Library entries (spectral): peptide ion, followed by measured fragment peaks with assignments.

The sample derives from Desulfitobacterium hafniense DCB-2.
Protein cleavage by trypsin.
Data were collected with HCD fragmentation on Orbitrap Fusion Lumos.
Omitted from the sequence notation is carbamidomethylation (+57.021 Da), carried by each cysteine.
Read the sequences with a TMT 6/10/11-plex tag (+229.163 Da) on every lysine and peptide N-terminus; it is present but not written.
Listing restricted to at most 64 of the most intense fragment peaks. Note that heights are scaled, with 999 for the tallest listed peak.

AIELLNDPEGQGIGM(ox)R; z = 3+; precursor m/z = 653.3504
(120.082 61)|(136.077 61)|(173.151 63)|(175.120 129) "y1"|(178.253 216)|(185.093 70)|(199.109 149)|(227.104 102)|(229.120 68)|(230.172 777) "intact tag"
(273.214 92) "a1"|(284.126 57) "int PEG"|(301.210 211) "b1"|(307.142 104)|(315.180 121) "y3-CH4SO"|(315.262 65)|(330.236 78)|(337.153 81)|(343.257 81)|(358.231 157)
(376.278 200)|(377.242 81)|(379.179 73) "y3"|(394.175 76)|(406.175 91)|(410.790 165)|(414.295 207) "b2"|(415.254 416)|(451.197 101)|(459.765 57)
(485.287 172) "y5-CH4SO"|(490.326 65)|(500.343 307)|(504.732 163)|(515.343 109) "a3"|(528.338 908)|(543.338 999) "b3"|(548.279 105)|(549.284 115) "y5"|(552.349 607)
(566.225 92)|(599.412 115)|(613.345 71) "y6-CH4SO"|(627.407 738)|(638.414 57) "b4-H2O"|(656.423 702) "b4"|(670.367 381) "y7-CH4SO"|(734.366 120) "y7"|(740.492 148)|(769.507 216) "b5"
(799.411 159) "y8-CH4SO"|(818.419 83)|(855.519 206)|(863.409 93) "y8"|(883.550 82) "b6"|(896.464 475) "y9-CH4SO"|(929.568 62)|(945.563 60)|(946.562 109)|(948.572 144)
(960.462 117) "y9"|(981.554 101) "b7-NH3"|(998.578 198) "b7"|(1150.632 62)
P(correct): 0.99

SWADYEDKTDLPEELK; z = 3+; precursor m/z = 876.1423
(110.072 105)|(136.077 65) "immonium Y"|(159.093 42) "immonium W"|(173.151 88)|(175.120 44)|(176.161 74)|(178.254 99)|(186.154 63)|(188.161 95)|(213.088 45)
(227.104 57) "int PE"|(230.172 999) "intact tag"|(289.209 104) "a1"|(303.180 40)|(317.205 244) "b1"|(345.200 41)|(356.148 81) "int PEE"|(376.222 52)|(376.279 309) "y1"|(417.740 44)
(426.745 39)|(469.233 41) "int LPEE"|(475.290 95) "a2"|(482.262 43)|(489.364 182) "y2"|(491.267 59)|(503.285 128) "b2"|(515.307 94)|(532.787 40)|(574.344 88) "int DKT"
(586.380 67)|(614.330 39)|(614.375 216)|(618.407 132) "y3"|(689.350 386) "b4"|(743.373 55)|(751.434 48)|(765.966 42) "y9++"|(766.468 86)|(821.943 57)
(835.414 232) "b10++"|(835.916 463) "b10++ M+1"|(844.503 427) "y5"|(852.415 65) "b5"|(892.459 67)|(957.587 228) "y6"|(981.469 127)|(989.509 71)|(1060.548 102)|(1072.613 37) "y7"
(1073.616 41) "y7 M+1"|(1096.486 247) "b7"|(1168.545 53)|(1174.663 46)|(1189.590 79)|(1235.141 48)|(1235.641 95)|(1290.638 55)|(1354.629 41)|(1373.796 37)
(1511.690 40)|(1512.693 92)|(1515.699 66)|(1670.813 42)
P(correct): 0.99

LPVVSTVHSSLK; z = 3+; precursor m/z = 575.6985
(110.072 306) "immonium H"|(169.098 57)|(173.151 78)|(175.120 65)|(175.158 46)|(178.253 233)|(188.161 71)|(197.130 48)|(230.172 999) "intact tag"|(273.213 44)
(284.164 69)|(301.246 149)|(315.261 72) "a1"|(316.220 62)|(329.241 123)|(340.163 89)|(343.212 53)|(343.257 185) "b1"|(344.215 207)|(376.279 393) "y1"
(400.278 42)|(433.301 76)|(442.326 47)|(457.301 64)|(473.332 143)|(489.324 43)|(489.364 71) "y2"|(499.635 42)|(504.338 75)|(519.807 46)
(537.765 75)|(539.379 156) "b3"|(543.383 68)|(552.344 67)|(554.295 49)|(554.630 429)|(569.993 54)|(570.359 61)|(617.424 43)|(638.448 48) "b4"
(663.428 280) "y4"|(716.857 44)|(725.482 68) "b5"|(752.379 199)|(753.882 166)|(754.381 177)|(776.929 70)|(784.438 52)|(784.942 89)|(785.514 69)
(786.443 46)|(800.487 115) "y5"|(808.518 101) "b6-H2O"|(821.514 44)|(822.519 66)|(826.529 86) "b6"|(842.464 103)|(945.557 46)|(992.625 153)|(995.632 74)
(1345.621 66)|(1347.616 84)|(1351.633 86)|(1353.629 56)
P(correct): 0.99